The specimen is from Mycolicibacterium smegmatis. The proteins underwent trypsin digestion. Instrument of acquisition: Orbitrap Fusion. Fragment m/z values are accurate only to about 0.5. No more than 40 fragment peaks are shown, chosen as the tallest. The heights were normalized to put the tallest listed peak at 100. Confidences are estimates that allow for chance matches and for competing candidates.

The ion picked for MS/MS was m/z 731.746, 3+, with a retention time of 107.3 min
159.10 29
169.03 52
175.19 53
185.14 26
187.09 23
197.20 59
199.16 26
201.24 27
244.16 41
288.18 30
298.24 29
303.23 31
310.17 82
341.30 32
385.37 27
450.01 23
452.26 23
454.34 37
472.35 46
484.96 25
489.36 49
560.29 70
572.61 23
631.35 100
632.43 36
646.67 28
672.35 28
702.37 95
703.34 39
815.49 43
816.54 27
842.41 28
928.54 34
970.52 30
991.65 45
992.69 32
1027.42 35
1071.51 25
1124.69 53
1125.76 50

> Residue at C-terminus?
Arginine, R.

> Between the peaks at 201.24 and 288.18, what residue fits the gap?
A residue mass of 87.03, that of serine (S), matches the observed gap of 86.94.

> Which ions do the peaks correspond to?
- y1, 175.19
- b2, 201.24
- b3, 288.18
- y3, 303.23
- b5-H2O, 454.34
- b5, 472.35
- y5, 489.36
- y6, 560.29
- y7, 631.35
- y7 M+1, 632.43
- y8, 702.37
- y8 M+1, 703.34
- y9, 815.49
- y9 M+1, 816.54
- b9, 842.41
- y10, 928.54
- b11, 970.52
- y11, 1027.42
- y12, 1124.69

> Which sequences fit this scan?
LSSALLAADAGVPVLLAAAADAGR
ID confidence: confident
Other contenders: none close